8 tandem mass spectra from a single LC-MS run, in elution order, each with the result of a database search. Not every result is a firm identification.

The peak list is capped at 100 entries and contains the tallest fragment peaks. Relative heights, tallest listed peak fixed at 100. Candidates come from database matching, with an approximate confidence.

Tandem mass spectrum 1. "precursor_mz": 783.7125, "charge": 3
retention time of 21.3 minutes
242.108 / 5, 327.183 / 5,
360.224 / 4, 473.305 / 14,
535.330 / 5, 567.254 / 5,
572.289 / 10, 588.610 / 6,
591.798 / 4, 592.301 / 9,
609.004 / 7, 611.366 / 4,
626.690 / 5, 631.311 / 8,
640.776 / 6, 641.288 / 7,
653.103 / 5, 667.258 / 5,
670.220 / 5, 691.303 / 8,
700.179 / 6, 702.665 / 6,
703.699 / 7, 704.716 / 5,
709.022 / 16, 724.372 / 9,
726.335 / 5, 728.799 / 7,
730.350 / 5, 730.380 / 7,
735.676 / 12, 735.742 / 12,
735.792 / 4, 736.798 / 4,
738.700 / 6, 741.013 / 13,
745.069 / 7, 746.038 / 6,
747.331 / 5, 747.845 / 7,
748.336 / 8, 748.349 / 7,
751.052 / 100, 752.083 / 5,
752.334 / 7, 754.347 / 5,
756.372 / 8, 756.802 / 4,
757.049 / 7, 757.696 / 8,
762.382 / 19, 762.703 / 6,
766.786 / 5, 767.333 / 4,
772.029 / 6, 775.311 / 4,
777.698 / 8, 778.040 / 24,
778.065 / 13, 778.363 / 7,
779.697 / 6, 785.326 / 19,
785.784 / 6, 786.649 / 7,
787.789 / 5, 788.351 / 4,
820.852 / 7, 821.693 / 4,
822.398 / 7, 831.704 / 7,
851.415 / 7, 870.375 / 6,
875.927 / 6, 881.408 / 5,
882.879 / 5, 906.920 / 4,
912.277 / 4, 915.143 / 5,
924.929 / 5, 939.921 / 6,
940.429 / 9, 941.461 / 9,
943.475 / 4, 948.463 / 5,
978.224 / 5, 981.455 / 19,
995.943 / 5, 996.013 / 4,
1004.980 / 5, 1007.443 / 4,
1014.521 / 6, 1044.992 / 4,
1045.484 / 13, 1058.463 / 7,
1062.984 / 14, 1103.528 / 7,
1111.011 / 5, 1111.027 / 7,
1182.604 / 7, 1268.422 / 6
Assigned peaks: 360.224 y3+ +VNK | 473.305 y4+ +L | 640.776 y10++ | 748.349 y12++ +SK | 1111.027 y20++ | 741.013 y20+++ | 941.461 b10+ | 747.331 b14++ | 820.852 b15++ +M(ox) | 870.375 b16++ +V | 1044.992 b19++ +HLV | 1182.604 y10-H3PO4+ | 591.798 y10-H3PO4++ | 924.929 y16-H2O++ | 981.455 y17-H2O++ | 996.013 b19-H3PO4++ | 751.052 prec-H3PO4+++ | 762.382 prec-CH4SO+++ | 777.698 prec-H2O+++ | 778.040 prec-NH3+++
Candidate: KPSGLNGEASKS(ph)QEM(ox)VHLVNK
Match confidence: firm, 98%
Next best: none close

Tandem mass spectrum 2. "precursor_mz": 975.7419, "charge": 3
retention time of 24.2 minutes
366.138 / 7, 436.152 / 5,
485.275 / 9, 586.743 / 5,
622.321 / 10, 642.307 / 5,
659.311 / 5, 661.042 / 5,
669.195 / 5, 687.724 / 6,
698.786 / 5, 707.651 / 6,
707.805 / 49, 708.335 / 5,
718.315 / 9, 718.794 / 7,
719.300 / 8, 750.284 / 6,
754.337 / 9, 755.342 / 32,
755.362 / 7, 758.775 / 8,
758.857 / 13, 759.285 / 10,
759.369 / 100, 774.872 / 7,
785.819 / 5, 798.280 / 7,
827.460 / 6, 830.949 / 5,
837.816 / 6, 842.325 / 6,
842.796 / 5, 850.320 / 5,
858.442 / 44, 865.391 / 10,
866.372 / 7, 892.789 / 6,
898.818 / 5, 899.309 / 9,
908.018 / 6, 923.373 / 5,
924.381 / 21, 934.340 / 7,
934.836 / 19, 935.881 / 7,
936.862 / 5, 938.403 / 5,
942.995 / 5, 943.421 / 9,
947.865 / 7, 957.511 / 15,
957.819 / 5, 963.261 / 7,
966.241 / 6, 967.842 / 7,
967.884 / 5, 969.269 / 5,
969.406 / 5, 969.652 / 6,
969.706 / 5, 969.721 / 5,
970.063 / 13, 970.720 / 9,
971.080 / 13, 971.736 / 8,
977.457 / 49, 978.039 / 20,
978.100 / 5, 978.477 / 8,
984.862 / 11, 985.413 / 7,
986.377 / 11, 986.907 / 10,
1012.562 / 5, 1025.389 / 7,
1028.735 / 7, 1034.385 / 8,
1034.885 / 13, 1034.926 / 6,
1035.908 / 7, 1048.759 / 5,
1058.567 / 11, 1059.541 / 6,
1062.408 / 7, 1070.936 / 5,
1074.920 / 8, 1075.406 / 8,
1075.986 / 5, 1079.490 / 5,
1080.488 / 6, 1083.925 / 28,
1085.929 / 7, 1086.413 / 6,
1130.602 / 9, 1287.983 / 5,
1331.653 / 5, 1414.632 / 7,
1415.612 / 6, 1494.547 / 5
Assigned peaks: 759.369 y7+ | 858.442 y8+ +V | 957.511 y9+ +V | 1058.567 y10+ +T | 622.321 y12++ +NA | 798.280 b15++ | 898.818 b17++ +SN | 934.340 b18++ +A | 984.862 b19++ +T | 1034.385 b20++ +V | 1083.925 b21++ +V | 935.881 b19-H3PO4++ | 985.413 b20-H3PO4++ | 1025.389 b20-H2O++ | 1034.926 b21-H3PO4++ | 1074.920 b21-H2O++ | 1075.406 b21-NH3++ | 970.063 prec-NH3+++ | 1034.885 b20++ isotope
Candidate: S(ph)PS(ph)PGPNHTSNSSNASNATVVPQNSSAR
Match confidence: speculative, 30%
Next best: S(ph)PSPGPNHTS(ph)NSSNASNATVVPQNSSAR, speculative, 10%; S(ph)PSPGPNHTSNSS(ph)NASNATVVPQNSSAR, speculative, 10%; S(ph)PSPGPNHTSNS(ph)SNASNATVVPQNSSAR, speculative, 5%; another sequence or form, tentative, 45%
Localization is not certain.

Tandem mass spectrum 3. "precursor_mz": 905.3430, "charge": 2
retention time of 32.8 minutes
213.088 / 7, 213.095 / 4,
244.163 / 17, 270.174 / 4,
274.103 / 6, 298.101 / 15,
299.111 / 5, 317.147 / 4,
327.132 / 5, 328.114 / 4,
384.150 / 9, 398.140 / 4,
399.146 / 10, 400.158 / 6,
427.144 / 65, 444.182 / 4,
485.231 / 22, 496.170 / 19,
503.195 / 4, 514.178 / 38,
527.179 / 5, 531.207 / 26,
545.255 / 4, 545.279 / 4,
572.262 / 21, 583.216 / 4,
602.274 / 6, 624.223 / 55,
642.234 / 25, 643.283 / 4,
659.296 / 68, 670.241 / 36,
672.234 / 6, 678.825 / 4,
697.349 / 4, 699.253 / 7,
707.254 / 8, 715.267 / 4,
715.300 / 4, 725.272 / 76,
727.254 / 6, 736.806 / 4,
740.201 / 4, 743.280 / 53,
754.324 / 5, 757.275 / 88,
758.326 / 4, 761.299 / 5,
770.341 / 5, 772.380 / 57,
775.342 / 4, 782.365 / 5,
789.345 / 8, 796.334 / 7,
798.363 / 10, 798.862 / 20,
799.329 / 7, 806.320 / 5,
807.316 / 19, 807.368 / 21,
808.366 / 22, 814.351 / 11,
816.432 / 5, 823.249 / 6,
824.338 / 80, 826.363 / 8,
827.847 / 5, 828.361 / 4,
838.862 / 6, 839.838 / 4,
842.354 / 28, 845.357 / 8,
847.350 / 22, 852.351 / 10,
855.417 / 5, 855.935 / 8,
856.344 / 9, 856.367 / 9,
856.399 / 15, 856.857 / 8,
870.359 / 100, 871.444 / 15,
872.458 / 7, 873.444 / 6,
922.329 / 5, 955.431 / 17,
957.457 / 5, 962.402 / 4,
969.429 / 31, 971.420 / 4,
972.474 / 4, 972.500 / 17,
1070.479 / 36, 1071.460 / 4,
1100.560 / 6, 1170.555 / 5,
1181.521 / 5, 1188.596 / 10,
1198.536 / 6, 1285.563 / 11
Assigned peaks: 244.163 y2+ +PK | 583.216 y5+ +GS(ph)D | 670.241 y6+ +S | 757.275 y7+ +S | 870.359 y8+ +L | 969.429 y9+ +V | 1070.479 y10+ +T | 1198.536 y11+ +Q | 1285.563 y12+ +S | 643.283 y12++ | 740.201 b6+ | 485.231 y5-H3PO4+ | 572.262 y6-H3PO4+ | 659.296 y7-H3PO4+ | 772.380 y8-H3PO4+ | 852.351 y8-H2O+ | 871.444 y9-H3PO4+ | 972.500 y10-H3PO4+ | 1100.560 y11-H3PO4+ | 1181.521 y11-NH3+ | 298.101 b3-H3PO4+ | 427.144 b4-H3PO4+ | 514.178 b5-H3PO4+ | 642.234 b6-H3PO4+ | 743.280 b7-H3PO4+ | 823.249 b7-H2O+ | 842.354 b8-H3PO4+ | 922.329 b8-H2O+ | 955.431 b9-H3PO4+ | 856.367 prec-H3PO4++ | 213.088 int DP | 274.103 int GES | 317.147 int SQT
Candidate: (ac)-S(ph)EGESQTVLSSGS(ph)DPK
Match confidence: firm, 98%
Next best: none close

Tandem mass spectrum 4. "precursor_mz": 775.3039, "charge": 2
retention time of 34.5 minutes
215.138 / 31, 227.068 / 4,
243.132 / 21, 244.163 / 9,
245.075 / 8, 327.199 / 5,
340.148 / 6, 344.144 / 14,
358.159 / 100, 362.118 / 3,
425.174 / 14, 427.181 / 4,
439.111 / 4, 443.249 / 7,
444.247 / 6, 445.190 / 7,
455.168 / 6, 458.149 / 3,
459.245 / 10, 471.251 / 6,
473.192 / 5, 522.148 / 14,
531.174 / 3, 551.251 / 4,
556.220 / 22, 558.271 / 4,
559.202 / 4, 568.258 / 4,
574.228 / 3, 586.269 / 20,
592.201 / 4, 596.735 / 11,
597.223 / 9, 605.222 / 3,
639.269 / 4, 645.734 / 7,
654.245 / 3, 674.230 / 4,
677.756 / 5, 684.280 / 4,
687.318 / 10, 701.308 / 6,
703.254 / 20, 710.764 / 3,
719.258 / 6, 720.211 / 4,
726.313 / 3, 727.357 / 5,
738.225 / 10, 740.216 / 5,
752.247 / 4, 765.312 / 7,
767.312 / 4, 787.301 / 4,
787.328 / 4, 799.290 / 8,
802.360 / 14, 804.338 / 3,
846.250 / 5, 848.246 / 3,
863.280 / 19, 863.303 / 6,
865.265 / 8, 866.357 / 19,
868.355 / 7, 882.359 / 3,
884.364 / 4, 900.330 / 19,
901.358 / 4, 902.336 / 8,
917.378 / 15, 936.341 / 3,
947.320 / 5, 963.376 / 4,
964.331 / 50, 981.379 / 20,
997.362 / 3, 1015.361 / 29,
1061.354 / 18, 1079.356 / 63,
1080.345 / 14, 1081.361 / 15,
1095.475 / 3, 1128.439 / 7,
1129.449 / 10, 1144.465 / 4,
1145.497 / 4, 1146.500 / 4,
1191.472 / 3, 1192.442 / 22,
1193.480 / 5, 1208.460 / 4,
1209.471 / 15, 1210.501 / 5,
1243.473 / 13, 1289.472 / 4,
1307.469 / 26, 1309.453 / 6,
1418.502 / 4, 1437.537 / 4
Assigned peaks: 244.163 y2+ +PK | 425.174 y3+ +T(ph) | 556.220 y4+ +M | 703.254 y5+ +M(ox) | 863.280 y6+ +C(cam) | 964.331 y7+ +T | 1079.356 y8+ +D | 1192.442 y9+ +L | 596.735 y9++ | 1307.469 y10+ +D | 654.245 y10++ | 243.132 b2+ +LE | 358.159 b3+ +D | 471.251 b4+ +L | 586.269 b5+ +D | 687.318 b6+ +T | 327.199 y3-H3PO4+ | 765.312 y6-H3PO4+ | 799.290 y6-CH4SO+ | 846.250 y6-NH3+ | 866.357 y7-H3PO4+ | 900.330 y7-CH4SO+ | 947.320 y7-NH3+ | 981.379 y8-H3PO4+ | 1015.361 y8-CH4SO+ | 1061.354 y8-H2O+ | 531.174 y8-H2O++ | 1128.439 y9-CH4SO+ | 1209.471 y10-H3PO4+ | 1243.473 y10-CH4SO+ | 1289.472 y10-H2O+ | 645.734 y10-NH3++ | 1418.502 y11-H2O+ | 340.148 b3-H2O+ | 568.258 b5-H2O+ | 1208.460 b10-H3PO4+ | 215.138 a2+ | 443.249 a4+ | 726.313 prec-H3PO4++ | 227.068 int ED-H2O | 245.075 int ED | 344.144 int DLD | 439.111 int C(cam)M(ox)M | 445.190 int DLDT | 1129.449 y9-CH4SO+ isotope
Candidate: LEDLDTC(cam)M(ox)MT(ph)PK
Match confidence: fair, 70%
Next best: LEDLDTC(cam)MM(ox)T(ph)PK, speculative, 25%
Localization is not certain.

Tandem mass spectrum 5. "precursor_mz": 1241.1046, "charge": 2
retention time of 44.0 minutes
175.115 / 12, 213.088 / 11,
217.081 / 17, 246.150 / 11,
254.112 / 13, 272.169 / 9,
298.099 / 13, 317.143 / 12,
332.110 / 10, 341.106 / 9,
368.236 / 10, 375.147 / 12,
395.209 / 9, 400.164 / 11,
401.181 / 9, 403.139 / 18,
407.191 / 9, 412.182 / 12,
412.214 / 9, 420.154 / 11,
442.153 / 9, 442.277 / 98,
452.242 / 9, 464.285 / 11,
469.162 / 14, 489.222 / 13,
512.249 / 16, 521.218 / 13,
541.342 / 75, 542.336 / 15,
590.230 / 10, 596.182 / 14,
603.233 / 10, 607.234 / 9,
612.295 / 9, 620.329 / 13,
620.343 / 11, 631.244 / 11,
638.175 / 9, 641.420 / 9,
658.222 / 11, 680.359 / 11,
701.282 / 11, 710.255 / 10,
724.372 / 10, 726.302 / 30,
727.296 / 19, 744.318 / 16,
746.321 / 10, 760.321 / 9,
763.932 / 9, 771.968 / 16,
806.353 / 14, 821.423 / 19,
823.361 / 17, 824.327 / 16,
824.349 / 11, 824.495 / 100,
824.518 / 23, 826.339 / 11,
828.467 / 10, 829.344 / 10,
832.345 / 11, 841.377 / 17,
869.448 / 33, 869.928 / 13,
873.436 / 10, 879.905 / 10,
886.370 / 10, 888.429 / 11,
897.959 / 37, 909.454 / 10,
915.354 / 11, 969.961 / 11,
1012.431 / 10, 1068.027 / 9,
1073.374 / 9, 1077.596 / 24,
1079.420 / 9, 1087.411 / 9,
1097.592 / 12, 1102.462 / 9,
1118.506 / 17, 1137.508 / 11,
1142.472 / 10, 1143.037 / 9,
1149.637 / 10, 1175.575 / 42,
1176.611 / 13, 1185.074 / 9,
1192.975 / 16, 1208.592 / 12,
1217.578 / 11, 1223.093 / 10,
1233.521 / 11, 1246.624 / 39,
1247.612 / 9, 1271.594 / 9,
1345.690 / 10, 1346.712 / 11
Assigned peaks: 442.277 y4+ | 541.342 y5+ +V | 824.495 y8+ +PSV | 1175.575 y11+ +PSS(ph) | 1246.624 y12+ +A | 1345.690 y13+ +V | 869.448 y17++ | 897.959 y18++ +G | 744.318 b8+ | 841.377 b9+ +P | 1077.596 y11-H3PO4+ | 1068.027 y22-NH3++ | 726.302 b8-H2O+ | 727.296 b8-NH3+ | 823.361 b9-H2O+ | 824.349 b9-NH3+ | 1118.506 b12-H2O+ | 1217.578 b13-H2O+
Candidate: LSEGEGNGPPPTVAPSS(ph)PSVVPVAR
Match confidence: fair, 80%
Next best: LSEGEGNGPPPTVAPS(ph)SPSVVPVAR, speculative, 10%
Localization is not certain.

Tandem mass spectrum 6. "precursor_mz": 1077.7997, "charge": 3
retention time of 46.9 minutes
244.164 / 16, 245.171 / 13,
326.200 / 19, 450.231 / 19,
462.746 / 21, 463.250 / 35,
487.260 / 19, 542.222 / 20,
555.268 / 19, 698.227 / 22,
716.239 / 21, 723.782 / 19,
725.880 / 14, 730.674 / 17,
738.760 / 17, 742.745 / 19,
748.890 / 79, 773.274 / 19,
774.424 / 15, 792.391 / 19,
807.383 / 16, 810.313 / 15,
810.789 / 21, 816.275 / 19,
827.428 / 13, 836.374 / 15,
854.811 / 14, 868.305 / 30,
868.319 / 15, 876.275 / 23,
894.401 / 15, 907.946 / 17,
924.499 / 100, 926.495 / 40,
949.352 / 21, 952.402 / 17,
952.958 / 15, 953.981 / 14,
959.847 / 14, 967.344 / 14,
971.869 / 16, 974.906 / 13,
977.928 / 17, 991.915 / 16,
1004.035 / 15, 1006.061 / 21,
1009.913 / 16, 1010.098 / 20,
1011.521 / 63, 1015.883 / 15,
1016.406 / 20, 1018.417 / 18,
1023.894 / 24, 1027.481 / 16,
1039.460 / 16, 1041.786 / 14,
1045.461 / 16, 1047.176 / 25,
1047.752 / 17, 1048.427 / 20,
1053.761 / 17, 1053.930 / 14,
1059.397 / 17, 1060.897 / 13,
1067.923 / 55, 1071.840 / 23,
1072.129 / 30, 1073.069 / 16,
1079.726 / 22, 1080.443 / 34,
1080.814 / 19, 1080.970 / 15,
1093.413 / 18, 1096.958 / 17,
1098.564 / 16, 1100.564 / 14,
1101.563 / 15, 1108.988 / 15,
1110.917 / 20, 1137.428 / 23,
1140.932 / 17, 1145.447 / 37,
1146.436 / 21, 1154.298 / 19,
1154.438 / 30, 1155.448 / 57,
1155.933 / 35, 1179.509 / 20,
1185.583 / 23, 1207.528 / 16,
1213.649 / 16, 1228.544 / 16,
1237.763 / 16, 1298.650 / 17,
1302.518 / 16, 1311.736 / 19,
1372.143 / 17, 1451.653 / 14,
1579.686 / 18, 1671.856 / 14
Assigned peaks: 244.164 y2+ +PK | 827.428 y7+ | 924.499 y8+ +P | 462.746 y8++ | 1011.521 y9+ +S | 1098.564 y10+ +S | 1185.583 y11+ +S | 1298.650 y12+ +L | 748.890 y14++ +PT | 792.391 y15++ +S | 952.958 y18++ +FSS | 716.239 b6+ | 876.275 b7+ +C(cam) | 868.305 b16++ | 967.344 b18++ +PT | 1023.894 b19++ +L | 1110.917 b21++ +SS | 1154.438 b22++ +S | 698.227 b6-H2O+ | 816.275 b15-NH3++ | 974.906 b19-H3PO4++ | 1018.417 b20-H3PO4++ | 1145.447 b22-H2O++ | 1072.129 prec-NH3+++
Candidate: RSS(ph)MSSC(cam)GSSGYFSSSPTLSSSPPVLC(cam)NPK
Match confidence: speculative, 30%
Next best: RS(ph)SMSSC(cam)GSSGYFSSSPTLSSSPPVLC(cam)NPK, speculative, 30%; RSSMS(ph)SC(cam)GSSGYFSSSPTLSSSPPVLC(cam)NPK, speculative, 10%; RSSMSSC(cam)GSSGY(ph)FSSSPTLSSSPPVLC(cam)NPK, speculative, 10%; another sequence or form, speculative, 20%
Localization is not certain.

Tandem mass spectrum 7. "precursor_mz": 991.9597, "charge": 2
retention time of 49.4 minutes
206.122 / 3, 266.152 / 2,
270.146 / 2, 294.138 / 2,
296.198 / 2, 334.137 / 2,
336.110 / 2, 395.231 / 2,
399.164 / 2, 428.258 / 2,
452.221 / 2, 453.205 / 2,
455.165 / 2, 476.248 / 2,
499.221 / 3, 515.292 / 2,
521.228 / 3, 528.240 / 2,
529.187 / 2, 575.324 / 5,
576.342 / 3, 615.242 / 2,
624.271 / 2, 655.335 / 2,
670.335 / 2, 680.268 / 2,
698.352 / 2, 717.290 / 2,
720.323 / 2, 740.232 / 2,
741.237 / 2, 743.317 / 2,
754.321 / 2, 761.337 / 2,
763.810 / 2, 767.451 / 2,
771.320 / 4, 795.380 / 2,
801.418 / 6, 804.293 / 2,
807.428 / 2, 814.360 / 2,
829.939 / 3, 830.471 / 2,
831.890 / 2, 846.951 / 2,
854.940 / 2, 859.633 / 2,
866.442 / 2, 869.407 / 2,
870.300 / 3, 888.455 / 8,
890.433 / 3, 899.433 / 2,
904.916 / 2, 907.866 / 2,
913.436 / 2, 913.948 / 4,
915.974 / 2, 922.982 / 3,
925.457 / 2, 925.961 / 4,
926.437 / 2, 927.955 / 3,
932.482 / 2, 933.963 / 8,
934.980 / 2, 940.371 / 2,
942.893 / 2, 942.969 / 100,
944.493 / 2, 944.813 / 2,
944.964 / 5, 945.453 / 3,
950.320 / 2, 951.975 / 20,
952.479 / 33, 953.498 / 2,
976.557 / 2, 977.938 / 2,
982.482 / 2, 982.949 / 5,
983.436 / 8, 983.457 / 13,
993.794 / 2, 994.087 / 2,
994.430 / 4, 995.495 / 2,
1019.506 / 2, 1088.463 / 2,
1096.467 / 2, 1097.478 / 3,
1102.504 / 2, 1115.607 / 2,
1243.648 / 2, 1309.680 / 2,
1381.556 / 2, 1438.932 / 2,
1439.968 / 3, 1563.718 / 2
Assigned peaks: 428.258 y4+ | 575.324 y5+ +F | 801.418 y7+ +PE | 888.455 y8+ +S | 1243.648 y11+ +ELL | 904.916 b16++ | 670.335 y12-H2O++ | 528.240 b5-H3PO4+ | 771.320 b7-H3PO4+ | 942.969 prec-H3PO4++ | 982.949 prec-H2O++ | 983.457 prec-NH3++ | 334.137 int EFG
Candidate: RGS(ph)MNNELLSPEFGPVR
Match confidence: good, 95%
Next best: none close

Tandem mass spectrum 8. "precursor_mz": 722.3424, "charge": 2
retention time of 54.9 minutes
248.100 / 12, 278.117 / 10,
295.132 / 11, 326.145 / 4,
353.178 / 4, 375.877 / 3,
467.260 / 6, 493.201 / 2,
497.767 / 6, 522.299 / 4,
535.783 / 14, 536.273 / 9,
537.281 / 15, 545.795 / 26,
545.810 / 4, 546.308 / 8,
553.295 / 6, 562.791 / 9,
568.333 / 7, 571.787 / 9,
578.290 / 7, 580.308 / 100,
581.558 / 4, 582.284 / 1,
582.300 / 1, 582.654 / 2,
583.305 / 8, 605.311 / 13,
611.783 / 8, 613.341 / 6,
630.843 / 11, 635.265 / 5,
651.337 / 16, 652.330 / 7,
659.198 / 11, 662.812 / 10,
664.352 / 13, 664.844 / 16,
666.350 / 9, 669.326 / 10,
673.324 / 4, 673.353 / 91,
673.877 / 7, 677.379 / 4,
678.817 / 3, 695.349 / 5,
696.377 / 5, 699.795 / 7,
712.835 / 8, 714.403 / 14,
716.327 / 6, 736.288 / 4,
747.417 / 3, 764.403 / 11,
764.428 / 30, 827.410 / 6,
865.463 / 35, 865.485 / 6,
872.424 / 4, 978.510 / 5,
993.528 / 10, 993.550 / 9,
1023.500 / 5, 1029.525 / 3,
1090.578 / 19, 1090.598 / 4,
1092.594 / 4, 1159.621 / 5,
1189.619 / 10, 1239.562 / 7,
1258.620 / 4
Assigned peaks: 522.299 y4+ | 651.337 y5+ +E | 764.428 y6+ +L | 865.485 y7+ +T | 993.528 y8+ +Q | 1090.598 y9+ +P | 545.795 y9++ | 678.817 y11++ +VS(ph) | 537.281 y9-NH3++ | 1159.621 y10-H3PO4+ | 1239.562 y10-H2O+ | 580.308 y10-H3PO4++ | 353.178 b4-H3PO4+ | 582.284 b6-H3PO4+ | 673.353 prec-H3PO4++
Candidate: SVS(ph)PQTLEAYIR
Match confidence: firm, 98%
Next best: none close

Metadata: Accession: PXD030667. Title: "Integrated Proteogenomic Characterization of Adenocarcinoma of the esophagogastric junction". Sample origin: Homo sapiens. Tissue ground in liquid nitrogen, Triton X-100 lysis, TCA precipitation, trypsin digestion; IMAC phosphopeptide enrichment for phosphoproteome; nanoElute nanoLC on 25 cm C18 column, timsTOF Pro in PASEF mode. Digested with trypsin.